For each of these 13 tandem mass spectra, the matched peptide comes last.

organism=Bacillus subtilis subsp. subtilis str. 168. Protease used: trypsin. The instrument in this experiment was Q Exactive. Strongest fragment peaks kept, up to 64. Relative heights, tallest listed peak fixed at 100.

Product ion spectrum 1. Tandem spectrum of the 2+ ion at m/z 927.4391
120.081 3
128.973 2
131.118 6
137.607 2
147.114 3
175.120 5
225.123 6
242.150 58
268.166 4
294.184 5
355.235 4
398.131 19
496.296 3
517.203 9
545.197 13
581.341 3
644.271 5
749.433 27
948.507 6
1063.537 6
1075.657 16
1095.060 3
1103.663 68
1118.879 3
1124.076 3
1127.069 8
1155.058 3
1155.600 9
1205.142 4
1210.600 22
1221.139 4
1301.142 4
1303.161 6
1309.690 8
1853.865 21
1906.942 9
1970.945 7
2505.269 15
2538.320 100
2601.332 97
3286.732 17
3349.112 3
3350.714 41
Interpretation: [Gln->pyro-Glu]-QGNDFVFDNSPDFLKK (highly likely, 90%)
Error: +0.3 ppm
Peak identities: 1210.600 y10 | 1853.865 parent | 398.131 b4 | 545.197 b5 | 517.203 a5 | 1309.690 y11 | 948.507 y8 | 1063.537 y9 | 644.271 b6 | 147.114 y1 | 120.081 imm F

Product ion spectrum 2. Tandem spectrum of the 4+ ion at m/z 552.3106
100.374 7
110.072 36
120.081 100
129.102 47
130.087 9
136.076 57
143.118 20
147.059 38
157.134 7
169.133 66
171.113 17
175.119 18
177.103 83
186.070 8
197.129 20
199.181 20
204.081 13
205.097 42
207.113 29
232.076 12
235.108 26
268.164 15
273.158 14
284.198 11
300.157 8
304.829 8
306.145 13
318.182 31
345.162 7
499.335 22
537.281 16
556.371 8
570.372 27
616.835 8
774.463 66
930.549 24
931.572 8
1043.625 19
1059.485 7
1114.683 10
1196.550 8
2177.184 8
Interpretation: GFIIGC[+71.0371]PVAYALGVGFAPVRK (highly likely, 90%)
Peak identities: 120.081 imm F | 177.103 a2 | 774.463 y7 | 169.133 internal-PV-CO | 136.076 imm Y | 129.102 y1-H2O | 205.097 b2 | 318.182 b3 | 207.113 internal-AY-CO | 570.372 y5 | 235.108 internal-AY | 930.549 y9 | 499.335 y4 | 143.118 internal-IG-CO | 197.129 internal-PV | 171.113 internal-IG | 268.164 internal-PVA | 204.081 internal-GC[+71.0371]-CO | 306.145 internal-AYA | 232.076 internal-GC[+71.0371] | 284.198 internal-IIG | 1114.683 y11 | 130.087 y1-NH3 | 345.162 internal-IGC[+71.0371]

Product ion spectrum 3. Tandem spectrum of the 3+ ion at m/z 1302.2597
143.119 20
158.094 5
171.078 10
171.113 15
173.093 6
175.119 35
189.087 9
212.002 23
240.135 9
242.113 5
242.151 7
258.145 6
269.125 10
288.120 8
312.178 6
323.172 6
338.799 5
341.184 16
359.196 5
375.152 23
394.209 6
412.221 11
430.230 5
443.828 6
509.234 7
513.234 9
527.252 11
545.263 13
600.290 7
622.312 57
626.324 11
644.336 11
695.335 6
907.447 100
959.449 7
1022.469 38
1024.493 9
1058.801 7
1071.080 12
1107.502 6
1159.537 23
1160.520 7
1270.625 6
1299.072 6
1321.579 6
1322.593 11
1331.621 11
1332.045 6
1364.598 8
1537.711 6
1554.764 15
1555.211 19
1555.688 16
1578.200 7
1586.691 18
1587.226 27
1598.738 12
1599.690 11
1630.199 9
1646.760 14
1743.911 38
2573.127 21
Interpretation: GLSTADVSPNGIM[Oxidation]SPFDESM[Oxidation]TSLNLYHTGIDFYHR (highly likely, 90%)
Error: -3.8 ppm
Peak identities: 907.447 y7 | 622.312 y4 | 175.119 y1 | 375.152 internal-STAD | 143.119 a2 | 341.184 b4-H2O | 171.113 b2 | 545.263 b6 | 412.221 b5-H2O | 527.252 b6-H2O | 626.324 b7-H2O | 644.336 b7 | 269.125 internal-PNG | 240.135 b3-H2O | 288.120 internal-TAD | 258.145 b3 | 312.178 y2 | 359.196 b4 | 430.230 b5 | 158.094 y1-NH3

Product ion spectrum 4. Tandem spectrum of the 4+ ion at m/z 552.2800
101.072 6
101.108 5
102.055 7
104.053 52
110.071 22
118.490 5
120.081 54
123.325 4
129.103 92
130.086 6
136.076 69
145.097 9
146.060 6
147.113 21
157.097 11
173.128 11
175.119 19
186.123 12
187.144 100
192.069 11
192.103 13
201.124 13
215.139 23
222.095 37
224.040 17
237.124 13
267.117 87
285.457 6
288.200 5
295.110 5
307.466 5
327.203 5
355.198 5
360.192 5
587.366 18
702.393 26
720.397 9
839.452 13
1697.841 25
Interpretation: MYTLTDSGKQELHDWLIR (highly likely, 90%)
Error: +0.9 ppm
Peak identities: 187.144 internal-TL-CO | 267.117 a2 | 136.076 imm Y | 104.053 imm M | 702.393 y5 | 215.139 internal-TL | 110.071 imm H | 175.119 y1 | 587.366 y4 | 839.452 y6 | 186.123 internal-GK | 102.055 imm E | 101.072 imm Q | 295.110 b2 | 288.200 y2 | 101.108 imm K

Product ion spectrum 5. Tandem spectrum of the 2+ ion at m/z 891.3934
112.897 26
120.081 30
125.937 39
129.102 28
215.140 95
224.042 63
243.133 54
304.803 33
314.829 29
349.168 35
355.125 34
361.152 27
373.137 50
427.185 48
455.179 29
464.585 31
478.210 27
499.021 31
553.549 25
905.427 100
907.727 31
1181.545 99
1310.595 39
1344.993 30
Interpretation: QEDVEFEGWAIEC[+71.0371]R (highly likely, 90%)
Peak identities: 905.427 y7 | 1181.545 y9 | 215.140 internal-IE-CO | 243.133 internal-IE | 373.137 b3 | 1310.595 y10 | 349.168 y2 | 355.125 b3-H2O | 120.081 imm F | 455.179 b4-NH3 | 478.210 y3

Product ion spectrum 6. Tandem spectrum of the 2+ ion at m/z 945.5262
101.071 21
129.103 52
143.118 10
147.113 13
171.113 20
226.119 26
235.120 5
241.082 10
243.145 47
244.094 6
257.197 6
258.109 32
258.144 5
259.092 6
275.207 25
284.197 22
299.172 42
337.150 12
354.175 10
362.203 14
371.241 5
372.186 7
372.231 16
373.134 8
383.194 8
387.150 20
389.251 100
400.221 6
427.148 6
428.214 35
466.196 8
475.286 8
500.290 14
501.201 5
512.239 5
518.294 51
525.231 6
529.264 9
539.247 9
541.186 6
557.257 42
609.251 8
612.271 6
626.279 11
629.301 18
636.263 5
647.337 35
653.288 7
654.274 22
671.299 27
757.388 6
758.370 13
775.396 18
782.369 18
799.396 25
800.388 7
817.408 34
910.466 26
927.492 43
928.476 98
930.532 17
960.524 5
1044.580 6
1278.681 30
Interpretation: GLILNTPHNPTGTVLSQK (highly likely, 90%)
Error: +0.4 ppm
Peak identities: 129.103 y1-H2O | 1278.681 y12 | 284.197 b3 | 101.071 imm Q | 171.113 b2 | 930.532 y9 | 362.203 y3 | 147.113 y1 | 143.118 a2 | 475.286 y4 | 1044.580 y10 | 258.144 y2-NH3 | 960.524 b9

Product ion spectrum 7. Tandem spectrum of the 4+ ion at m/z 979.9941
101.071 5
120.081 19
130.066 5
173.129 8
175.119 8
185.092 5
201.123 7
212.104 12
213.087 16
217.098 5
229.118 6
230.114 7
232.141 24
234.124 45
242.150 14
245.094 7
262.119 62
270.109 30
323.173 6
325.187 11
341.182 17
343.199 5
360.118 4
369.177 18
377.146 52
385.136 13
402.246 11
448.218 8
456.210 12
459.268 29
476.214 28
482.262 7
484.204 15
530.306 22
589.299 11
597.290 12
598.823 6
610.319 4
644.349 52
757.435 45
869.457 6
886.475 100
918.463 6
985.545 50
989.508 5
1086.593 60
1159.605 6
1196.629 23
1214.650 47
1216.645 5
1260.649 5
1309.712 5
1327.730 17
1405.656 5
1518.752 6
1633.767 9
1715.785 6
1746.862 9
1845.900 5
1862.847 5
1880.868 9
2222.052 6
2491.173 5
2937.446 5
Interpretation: NFDVLDEETGLADRGTFIIDPDGVIQTVEINAGGIGR (almost certain, 99%)
Error: -0.4 ppm
Peak identities: 886.475 y9 | 262.119 b2 | 1086.593 y11 | 644.349 y7 | 377.146 b3 | 985.545 y10 | 1214.650 y12 | 757.435 y8 | 234.124 a2 | 270.109 internal-PDG | 459.268 y5 | 476.214 b4 | 232.141 y2 | 530.306 y6 | 120.081 imm F | 369.177 internal-PDGV | 1327.730 y13 | 213.087 internal-DP | 242.150 internal-IQ | 385.136 internal-DPDG | 212.104 internal-QT-H2O | 402.246 y4 | 589.299 b5 | 325.187 internal-IQT-H2O | 1880.868 b17 | 448.218 a4 | 175.119 y1 | 173.129 internal-TV-CO | 245.094 b2-NH3 | 230.114 internal-QT | 482.262 internal-PDGVI | 201.123 internal-TV | 229.118 internal-LD | 598.823 y12-H2O++ | 2222.052 b20 | 869.457 y9-NH3 | 1715.785 b16-H2O | 2491.173 b23 | 185.092 internal-DP-CO | 101.071 imm Q | 343.199 internal-IQT | 1862.847 b17-H2O | 610.319 internal-PDGVIQ | 360.118 b3-NH3

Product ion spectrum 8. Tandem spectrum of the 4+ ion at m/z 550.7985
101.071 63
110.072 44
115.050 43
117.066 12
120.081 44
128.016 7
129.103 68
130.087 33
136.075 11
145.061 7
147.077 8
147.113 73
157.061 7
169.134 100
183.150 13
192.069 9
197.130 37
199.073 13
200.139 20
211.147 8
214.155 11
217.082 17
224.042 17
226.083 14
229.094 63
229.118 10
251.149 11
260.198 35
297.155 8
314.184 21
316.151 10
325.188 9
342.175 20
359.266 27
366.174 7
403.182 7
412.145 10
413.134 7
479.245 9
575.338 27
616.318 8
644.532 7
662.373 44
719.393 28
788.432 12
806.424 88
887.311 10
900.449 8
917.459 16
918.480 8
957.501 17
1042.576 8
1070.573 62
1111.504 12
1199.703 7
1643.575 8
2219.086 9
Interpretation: GGNLLDHIHLPVQSGSSEVLK (almost certain, 99%)
Error: +0.1 ppm
Peak identities: 169.134 internal-PV-CO | 806.424 y8 | 147.113 y1 | 129.103 y1-H2O | 101.071 imm Q | 229.094 b3 | 1070.573 b10 | 110.072 imm H | 662.373 y6 | 115.050 b2 | 197.130 internal-PV | 260.198 y2 | 130.087 y1-NH3 | 719.393 y7 | 359.266 y3 | 575.338 y5 | 314.184 a4 | 342.175 b4 | 217.082 internal-SE | 957.501 b9 | 917.459 y9-NH3 | 199.073 internal-SE-H2O | 117.066 internal-SG-CO | 251.149 internal-HI | 316.151 internal-SEV | 229.118 internal-LD | 479.245 b9++ | 325.188 internal-PVQ | 1042.576 a10 | 366.174 internal-LDH | 403.182 internal-SSEV | 145.061 internal-SG

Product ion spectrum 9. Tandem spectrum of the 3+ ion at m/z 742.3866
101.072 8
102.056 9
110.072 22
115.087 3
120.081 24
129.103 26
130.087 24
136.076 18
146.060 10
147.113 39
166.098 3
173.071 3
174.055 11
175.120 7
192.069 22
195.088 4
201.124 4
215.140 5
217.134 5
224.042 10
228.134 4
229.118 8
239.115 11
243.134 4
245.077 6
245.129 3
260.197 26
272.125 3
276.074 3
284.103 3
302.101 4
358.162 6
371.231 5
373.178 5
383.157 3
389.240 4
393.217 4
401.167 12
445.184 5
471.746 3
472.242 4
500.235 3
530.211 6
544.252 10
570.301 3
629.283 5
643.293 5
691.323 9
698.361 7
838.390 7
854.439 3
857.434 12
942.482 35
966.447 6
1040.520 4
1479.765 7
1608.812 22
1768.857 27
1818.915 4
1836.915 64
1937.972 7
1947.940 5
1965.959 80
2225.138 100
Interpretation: ELRTERPSIYSFELDEIK (highly likely, 90%)
Error: +0.2 ppm
Peak identities: 2225.138 parent | 1965.959 b16 | 1836.915 b15 | 147.113 y1 | 260.197 y2 | 129.103 y1-H2O | 130.087 y1-NH3 | 120.081 imm F | 1608.812 b13 | 136.076 imm Y | 102.056 a1 | 229.118 internal-LD | 1937.972 a16 | 1479.765 b12 | 245.077 internal-DE | 358.162 internal-ELD | 1947.940 b16-H2O | 215.140 a2 | 371.231 y3-H2O | 1818.915 b15-H2O | 389.240 y3 | 243.134 b2 | 393.217 b6++ | 201.124 internal-SI | 854.439 y14-H2O++

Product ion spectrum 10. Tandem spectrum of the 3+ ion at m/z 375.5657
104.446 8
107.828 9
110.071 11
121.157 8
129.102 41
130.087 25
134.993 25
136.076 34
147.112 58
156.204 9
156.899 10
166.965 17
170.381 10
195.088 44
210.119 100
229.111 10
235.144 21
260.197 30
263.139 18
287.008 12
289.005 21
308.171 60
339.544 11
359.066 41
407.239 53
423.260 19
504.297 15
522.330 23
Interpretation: GHIVPVVYLK (almost certain, 99%)
Error: -0.1 ppm
Peak identities: 308.171 b3 | 147.112 y1 | 407.239 b4 | 195.088 b2 | 129.102 y1-H2O | 136.076 imm Y | 260.197 y2 | 130.087 y1-NH3 | 522.330 y4 | 235.144 internal-VY-CO | 423.260 y3 | 263.139 internal-VY | 504.297 b5 | 110.071 imm H

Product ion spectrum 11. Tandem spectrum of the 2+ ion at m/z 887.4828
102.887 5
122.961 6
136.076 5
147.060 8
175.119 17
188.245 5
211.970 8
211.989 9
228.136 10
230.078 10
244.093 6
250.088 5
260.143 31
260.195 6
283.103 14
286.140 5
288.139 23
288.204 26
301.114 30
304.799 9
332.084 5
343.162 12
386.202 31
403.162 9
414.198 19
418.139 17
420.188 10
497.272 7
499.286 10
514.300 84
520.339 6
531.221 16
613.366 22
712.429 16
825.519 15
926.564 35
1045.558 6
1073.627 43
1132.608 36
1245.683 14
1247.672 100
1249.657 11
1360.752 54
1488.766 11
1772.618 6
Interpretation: ADGGIIC[+71.0371]FTLVVPEIR (highly likely, 90%)
Peak identities: 1247.672 y10 | 514.300 y4 | 1360.752 y11 | 1073.627 y9 | 926.564 y8 | 386.202 a5 | 260.143 internal-IC[+71.0371]-CO | 301.114 b4 | 288.204 y2 | 288.139 internal-IC[+71.0371] | 613.366 y5 | 414.198 b5 | 175.119 y1 | 712.429 y6 | 825.519 y7 | 283.103 b4-H2O | 343.162 internal-DGGI | 230.078 internal-DGG | 228.136 internal-GGI | 497.272 y4-NH3 | 244.093 b3

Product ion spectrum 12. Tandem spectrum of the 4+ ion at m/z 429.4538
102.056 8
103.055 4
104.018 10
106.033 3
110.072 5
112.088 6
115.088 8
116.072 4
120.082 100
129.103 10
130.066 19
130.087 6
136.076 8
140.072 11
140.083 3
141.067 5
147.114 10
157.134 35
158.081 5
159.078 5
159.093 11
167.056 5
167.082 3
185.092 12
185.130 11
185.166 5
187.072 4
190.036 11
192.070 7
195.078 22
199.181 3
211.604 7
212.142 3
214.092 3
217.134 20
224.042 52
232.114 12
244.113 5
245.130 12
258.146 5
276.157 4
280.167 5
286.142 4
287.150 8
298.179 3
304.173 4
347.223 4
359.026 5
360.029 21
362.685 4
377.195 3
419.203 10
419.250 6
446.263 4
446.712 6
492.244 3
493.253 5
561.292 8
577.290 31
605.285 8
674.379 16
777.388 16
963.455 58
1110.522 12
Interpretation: FRDWFADRETSER (almost certain, 99%)
Error: +0.1 ppm
Peak identities: 120.082 imm F | 963.455 y8 | 577.290 a4 | 777.388 y6 | 1110.522 y9 | 159.093 imm W | 419.203 b3 | 287.150 b2-NH3 | 102.056 imm E | 605.285 b4 | 112.088 imm R-NH3 | 446.712 y7++ | 492.244 y4

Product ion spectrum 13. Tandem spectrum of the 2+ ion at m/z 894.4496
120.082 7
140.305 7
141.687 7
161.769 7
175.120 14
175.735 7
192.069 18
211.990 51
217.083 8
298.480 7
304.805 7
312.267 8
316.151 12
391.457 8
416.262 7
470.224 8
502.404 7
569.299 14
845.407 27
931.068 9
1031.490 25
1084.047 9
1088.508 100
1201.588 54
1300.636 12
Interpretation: GTISEVIGWANEDQIR (highly likely, 90%)
Error: -0.2 ppm
Peak identities: 1088.508 y9 | 1201.588 y10 | 845.407 y7 | 1031.490 y8 | 569.299 b6-H2O | 175.120 y1 | 316.151 internal-SEV | 217.083 internal-SE | 470.224 b5-H2O | 416.262 y3